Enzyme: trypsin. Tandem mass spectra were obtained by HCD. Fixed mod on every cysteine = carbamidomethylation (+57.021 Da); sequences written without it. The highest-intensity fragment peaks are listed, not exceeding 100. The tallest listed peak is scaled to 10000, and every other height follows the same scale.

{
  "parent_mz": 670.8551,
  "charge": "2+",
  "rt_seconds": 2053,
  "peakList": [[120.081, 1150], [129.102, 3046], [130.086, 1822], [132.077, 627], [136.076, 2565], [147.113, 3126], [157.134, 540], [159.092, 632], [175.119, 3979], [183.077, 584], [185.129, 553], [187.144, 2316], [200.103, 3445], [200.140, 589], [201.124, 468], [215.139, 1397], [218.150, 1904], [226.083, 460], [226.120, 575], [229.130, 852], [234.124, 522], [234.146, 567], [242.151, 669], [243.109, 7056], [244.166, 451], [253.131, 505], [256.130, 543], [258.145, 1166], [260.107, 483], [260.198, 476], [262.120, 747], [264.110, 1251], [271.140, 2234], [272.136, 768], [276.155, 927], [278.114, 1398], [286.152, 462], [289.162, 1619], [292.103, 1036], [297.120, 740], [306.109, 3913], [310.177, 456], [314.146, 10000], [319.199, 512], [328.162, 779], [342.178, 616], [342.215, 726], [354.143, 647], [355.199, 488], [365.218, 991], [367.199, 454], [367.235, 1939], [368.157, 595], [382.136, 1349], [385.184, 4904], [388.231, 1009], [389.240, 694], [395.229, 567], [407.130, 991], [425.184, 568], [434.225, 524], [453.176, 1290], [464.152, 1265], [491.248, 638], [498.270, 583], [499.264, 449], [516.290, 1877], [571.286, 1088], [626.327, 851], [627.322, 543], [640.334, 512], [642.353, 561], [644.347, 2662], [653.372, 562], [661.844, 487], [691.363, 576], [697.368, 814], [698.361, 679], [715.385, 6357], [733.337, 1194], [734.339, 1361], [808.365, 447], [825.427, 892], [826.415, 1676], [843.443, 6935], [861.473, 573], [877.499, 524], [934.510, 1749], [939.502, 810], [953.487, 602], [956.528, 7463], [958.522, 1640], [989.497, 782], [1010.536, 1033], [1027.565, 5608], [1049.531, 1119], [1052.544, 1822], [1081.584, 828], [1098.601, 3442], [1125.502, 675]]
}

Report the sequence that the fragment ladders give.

Converting the precursor at m/z 670.8551 (2+) to neutral mass gives 1339.696 Da.

Beginning at water plus a proton (19.018), read the y ions from the C-terminus:
y1 175.119: +156.101 = R
y2 289.162: +114.043 = N
y3 388.231: +99.069 = V
y4 516.290: +128.059 = Q
y5 644.347: +128.057 = Q
y6 715.385: +71.038 = A
y7 843.443: +128.058 = Q
y8 956.528: +113.085 = L/I
y9 1027.565: +71.037 = A
y10 1098.601: +71.036 = A
Last y ion to MH+: 242.10 = a gap (could be N + Q, in either order)

b-ion ladder, read starting at the N-terminus, from a single proton (1.007):
b2 243.109: +242.102 = a gap (could be N + Q, in either order)
b3 314.146: +71.037 = A
b4 385.184: +71.038 = A
b5 498.270: +113.086 = L/I
b6 626.327: +128.057 = Q
b7 697.368: +71.041 = A
b8 825.427: +128.059 = Q
b9 953.487: +128.060 = Q
b10 1052.544: +99.057 = V
Whole peptide (MH+, less water) minus the last b ion: 270.15 = a gap (could be N + R, in either order)

From these steps alone: {242.102}AALQAQQVNR. Read L as L or I.

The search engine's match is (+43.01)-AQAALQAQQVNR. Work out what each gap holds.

(+43.01)-AQ accounts for the 242.102 gap (calc. 242.102).
Its calculated mass is 1339.696 Da, and the precursor gives 1339.696.

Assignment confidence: very high
Fragment matches: 175.119 -> y1+ | 289.162 -> y2+ | 388.231 -> y3+ | 516.290 -> y4+ | 644.347 -> y5+ | 715.385 -> y6+ | 843.443 -> y7+ | 956.528 -> y8+ | 1027.565 -> y9+ | 1098.601 -> y10+ | 243.109 -> b2+ | 314.146 -> b3+ | 385.184 -> b4+ | 498.270 -> b5+ | 626.327 -> b6+ | 697.368 -> b7+ | 825.427 -> b8+ | 953.487 -> b9+ | 1052.544 -> b10+ | 272.136 -> y2-NH3+ | 499.264 -> y4-NH3+ | 627.322 -> y5-NH3+ | 698.361 -> y6-NH3+ | 826.415 -> y7-NH3+ | 939.502 -> y8-NH3+ | 1010.536 -> y9-NH3+ | 1081.584 -> y10-NH3+ | 226.083 -> b2-NH3+ | 297.120 -> b3-NH3+ | 368.157 -> b4-NH3+ | 286.152 -> a3+ | 661.844 -> parent-H2O++ | 157.134 -> int AL-CO | 185.129 -> int AL | 200.103 -> int QA | 242.151 -> int LQ | 271.140 -> int QAA | 328.162 -> int QAQ | 342.178 -> int QVN